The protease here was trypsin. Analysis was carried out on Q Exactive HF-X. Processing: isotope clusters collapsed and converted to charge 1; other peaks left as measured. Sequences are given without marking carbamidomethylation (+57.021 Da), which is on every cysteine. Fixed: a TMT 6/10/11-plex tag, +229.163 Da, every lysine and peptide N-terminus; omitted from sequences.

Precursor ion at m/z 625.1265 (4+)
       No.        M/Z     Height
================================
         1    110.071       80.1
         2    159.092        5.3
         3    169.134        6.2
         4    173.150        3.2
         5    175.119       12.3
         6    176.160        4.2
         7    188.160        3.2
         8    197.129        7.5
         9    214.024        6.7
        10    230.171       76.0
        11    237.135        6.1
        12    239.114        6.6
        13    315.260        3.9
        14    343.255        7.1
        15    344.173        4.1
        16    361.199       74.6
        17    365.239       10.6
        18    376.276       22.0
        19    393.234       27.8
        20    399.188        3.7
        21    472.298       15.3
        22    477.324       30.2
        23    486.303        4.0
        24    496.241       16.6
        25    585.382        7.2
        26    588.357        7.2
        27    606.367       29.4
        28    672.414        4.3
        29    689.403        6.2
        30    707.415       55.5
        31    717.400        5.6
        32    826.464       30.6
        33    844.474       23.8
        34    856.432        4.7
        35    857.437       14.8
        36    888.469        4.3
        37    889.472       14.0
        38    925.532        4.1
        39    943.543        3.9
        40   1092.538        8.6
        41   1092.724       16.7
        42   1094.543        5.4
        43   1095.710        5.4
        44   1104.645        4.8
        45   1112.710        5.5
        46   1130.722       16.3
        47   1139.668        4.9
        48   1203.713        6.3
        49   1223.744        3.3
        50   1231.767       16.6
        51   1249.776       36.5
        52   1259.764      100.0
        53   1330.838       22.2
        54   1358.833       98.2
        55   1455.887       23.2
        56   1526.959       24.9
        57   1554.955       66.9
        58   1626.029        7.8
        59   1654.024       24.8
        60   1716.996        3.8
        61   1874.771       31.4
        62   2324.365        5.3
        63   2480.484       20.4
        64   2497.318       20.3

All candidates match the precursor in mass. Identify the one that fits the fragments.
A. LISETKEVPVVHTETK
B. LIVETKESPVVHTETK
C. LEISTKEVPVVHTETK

The answer is C, LEISTKEVPVVHTETK. b and y ions matched in the spectrum: 15 for A, 12 for B and 17 for C.

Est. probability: 99%
Peak annotations:
mz,ion
376.276,y1
477.324,y2
606.367,y3
707.415,y4
844.474,y5
943.543,y6
1139.668,y8
343.255,b1
472.298,b2
585.382,b3
672.414,b4
1130.722,b6
1259.764,b7
1358.833,b8
1455.887,b9
1554.955,b10
1654.024,b11
588.357,y3-H2O
689.403,y4-H2O
826.464,y5-H2O
925.532,y6-H2O
1112.710,b6-H2O
315.260,a1
1231.767,a7
1330.838,a8
1526.959,a10
1626.029,a11
169.134,internal-VP-CO
197.129,internal-VP
237.135,internal-VH
239.114,internal-HT
110.071,immonium H
230.171,whole tag